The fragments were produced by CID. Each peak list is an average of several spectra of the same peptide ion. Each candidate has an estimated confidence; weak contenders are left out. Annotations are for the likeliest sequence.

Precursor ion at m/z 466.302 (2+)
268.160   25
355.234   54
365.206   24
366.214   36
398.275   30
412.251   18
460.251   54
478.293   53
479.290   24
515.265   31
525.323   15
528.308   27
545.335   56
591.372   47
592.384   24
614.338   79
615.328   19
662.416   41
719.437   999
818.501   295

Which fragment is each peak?
y3 (365.206); y4 (478.293); y5 (591.372); y6 (662.416); y7 (719.437); y8 (818.501); y4 M+1 (479.290); y5 M+1 (592.384)

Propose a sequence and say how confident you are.
LVGALIAFK
Assignment confidence: confident

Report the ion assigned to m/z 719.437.
The identity of the m/z 719.437 peak is y7: the last 7 residues (GALIAFK), charge 1+.

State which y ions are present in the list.
y3, y4, y5, y6, y7 and y8.